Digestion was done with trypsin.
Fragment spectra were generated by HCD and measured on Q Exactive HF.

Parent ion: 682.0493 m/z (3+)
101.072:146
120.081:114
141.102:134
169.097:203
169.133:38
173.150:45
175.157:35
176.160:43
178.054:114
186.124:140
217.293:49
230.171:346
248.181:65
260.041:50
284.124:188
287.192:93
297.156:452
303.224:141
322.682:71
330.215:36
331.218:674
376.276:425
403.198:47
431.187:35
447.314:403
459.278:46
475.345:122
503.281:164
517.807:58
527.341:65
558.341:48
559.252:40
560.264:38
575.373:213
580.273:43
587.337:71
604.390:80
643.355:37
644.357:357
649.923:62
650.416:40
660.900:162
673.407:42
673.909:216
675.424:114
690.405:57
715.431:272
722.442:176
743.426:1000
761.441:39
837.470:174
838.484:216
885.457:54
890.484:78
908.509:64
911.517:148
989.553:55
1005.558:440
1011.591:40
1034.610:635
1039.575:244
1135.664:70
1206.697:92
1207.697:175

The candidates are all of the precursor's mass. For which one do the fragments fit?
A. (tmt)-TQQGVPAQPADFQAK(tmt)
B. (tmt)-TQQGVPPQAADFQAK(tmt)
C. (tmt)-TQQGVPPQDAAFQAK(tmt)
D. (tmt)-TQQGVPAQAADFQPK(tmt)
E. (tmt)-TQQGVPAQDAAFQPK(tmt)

Answer: A, (tmt)-TQQGVPAQPADFQAK(tmt).

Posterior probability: 0.99
Explained peaks:
743.426	b5
331.218	b1
297.156	PAQ internal
1005.558	y7
376.276	y1
447.314	y2
644.357	b4
230.171	whole tag
715.431	a5
1039.575	b8
575.373	y3
169.097	PA internal
284.124	PAD internal
722.442	y4
837.470	y5
503.281	y7^2+
911.517	b7
101.072	immonium Q
303.224	a1
141.102	PA-CO internal
120.081	immonium F
587.337	b3
908.509	y6
558.341	y3-NH3
459.278	b2
580.273	PAQPAD internal
559.252	PADFQ internal
Likely also present: (tmt)-TPVYAEVK(tmt) (2+, m/z 682.91): y2 475.345, b3 527.341, y3 604.390, y4 675.424, b4 690.405, b5 761.441, y5 838.484, b6 890.484, b7 989.553, y7 1034.610